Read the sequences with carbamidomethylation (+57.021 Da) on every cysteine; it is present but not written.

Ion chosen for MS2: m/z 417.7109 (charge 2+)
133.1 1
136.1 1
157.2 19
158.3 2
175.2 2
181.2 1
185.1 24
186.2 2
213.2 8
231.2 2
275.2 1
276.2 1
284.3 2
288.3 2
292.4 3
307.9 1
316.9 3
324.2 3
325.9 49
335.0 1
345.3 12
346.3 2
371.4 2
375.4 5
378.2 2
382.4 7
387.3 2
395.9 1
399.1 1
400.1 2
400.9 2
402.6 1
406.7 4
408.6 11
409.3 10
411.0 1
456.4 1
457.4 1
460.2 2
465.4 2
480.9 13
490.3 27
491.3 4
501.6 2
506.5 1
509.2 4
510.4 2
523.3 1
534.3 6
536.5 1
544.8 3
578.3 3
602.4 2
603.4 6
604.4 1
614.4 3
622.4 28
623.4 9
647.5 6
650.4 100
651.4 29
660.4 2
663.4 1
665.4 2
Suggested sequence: ALCDSLR
Certainty: secure
Runners-up: none found
Modified residues: only the fixed ones; Monoisotopic mass: 833.4065 Da; Precursor mass error: +0.8 ppm; Intensity explained: 64%; Cleavages seen: 6 of 6; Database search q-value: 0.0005; Observed mass: 833.407 Da; Order taken from the database: none
Ions assigned:
133.1 1 n/a
136.1 1 n/a
157.2 19 a2 or y1-H2O
158.3 2 n/a
175.2 2 y1
181.2 1 n/a
185.1 24 b2
186.2 2 n/a
213.2 8 n/a
231.2 2 n/a
275.2 1 n/a
276.2 1 n/a
284.3 2 n/a
288.3 2 y2
292.4 3 n/a
307.9 1 n/a
316.9 3 n/a
324.2 3 n/a
325.9 49 y5^2
335.0 1 n/a
345.3 12 b3
346.3 2 n/a
371.4 2 n/a
375.4 5 y3
378.2 2 n/a
382.4 7 y6^2
387.3 2 n/a
395.9 1 n/a
399.1 1 n/a
400.1 2 n/a
400.9 2 n/a
402.6 1 n/a
406.7 4 n/a
408.6 11 precursor-H2O^2
409.3 10 n/a
411.0 1 n/a
456.4 1 n/a
457.4 1 n/a
460.2 2 b4
465.4 2 n/a
480.9 13 n/a
490.3 27 y4
491.3 4 y4+i
501.6 2 n/a
506.5 1 n/a
509.2 4 n/a
510.4 2 n/a
523.3 1 n/a
534.3 6 n/a
536.5 1 n/a
544.8 3 n/a
578.3 3 n/a
602.4 2 n/a
603.4 6 n/a
604.4 1 n/a
614.4 3 n/a
622.4 28 n/a
623.4 9 n/a
647.5 6 n/a
650.4 100 y5
651.4 29 y5+i
660.4 2 n/a
663.4 1 n/a
665.4 2 n/a

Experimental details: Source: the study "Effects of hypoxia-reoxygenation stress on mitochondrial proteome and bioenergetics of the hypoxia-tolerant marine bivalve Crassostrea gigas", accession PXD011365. The sample derives from Magallana gigas. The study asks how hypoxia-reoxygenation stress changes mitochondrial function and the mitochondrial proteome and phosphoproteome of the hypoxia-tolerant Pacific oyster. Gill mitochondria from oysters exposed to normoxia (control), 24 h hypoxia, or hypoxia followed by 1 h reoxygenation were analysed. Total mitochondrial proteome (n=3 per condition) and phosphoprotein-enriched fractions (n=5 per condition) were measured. The peptides result from digestion with trypsin. Low-resolution MS/MS; allow 0.5 m/z on fragment masses.